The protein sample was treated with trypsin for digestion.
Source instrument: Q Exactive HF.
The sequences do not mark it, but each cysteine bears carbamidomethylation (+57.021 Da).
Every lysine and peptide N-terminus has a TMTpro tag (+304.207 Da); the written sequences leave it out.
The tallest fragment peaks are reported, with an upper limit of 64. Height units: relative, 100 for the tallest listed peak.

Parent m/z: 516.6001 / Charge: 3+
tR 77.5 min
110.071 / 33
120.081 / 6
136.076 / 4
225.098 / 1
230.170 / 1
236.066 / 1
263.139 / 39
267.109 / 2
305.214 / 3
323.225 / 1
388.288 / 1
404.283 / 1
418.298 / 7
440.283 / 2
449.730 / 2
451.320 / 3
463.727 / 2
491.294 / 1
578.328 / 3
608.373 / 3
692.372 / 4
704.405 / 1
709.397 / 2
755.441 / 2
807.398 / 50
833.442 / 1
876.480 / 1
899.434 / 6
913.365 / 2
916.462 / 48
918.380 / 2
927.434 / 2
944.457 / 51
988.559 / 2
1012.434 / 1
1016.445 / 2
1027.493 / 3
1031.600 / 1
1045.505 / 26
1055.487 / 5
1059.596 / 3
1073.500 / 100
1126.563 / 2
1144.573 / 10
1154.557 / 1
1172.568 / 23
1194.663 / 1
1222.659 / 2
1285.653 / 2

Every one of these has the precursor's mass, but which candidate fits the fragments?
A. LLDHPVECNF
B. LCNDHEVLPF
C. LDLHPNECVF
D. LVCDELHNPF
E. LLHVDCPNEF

Choice B, LCNDHEVLPF.

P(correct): 99%
Peak labels: 1073.500: b6, 944.457: b5, 807.398: b4, 916.462: a5, 263.139: y2, 110.071: imm. H, 1045.505: a6, 1172.568: b7, 1144.573: a7, 418.298: b1, 120.081: imm. F, 1055.487: b6-H2O, 692.372: b3, 305.214: tag ion, 578.328: b2, 1285.653: b8, 267.109: internal HE, 463.727: b5-H2O^2, 927.434: b5-NH3, 1154.557: b7-H2O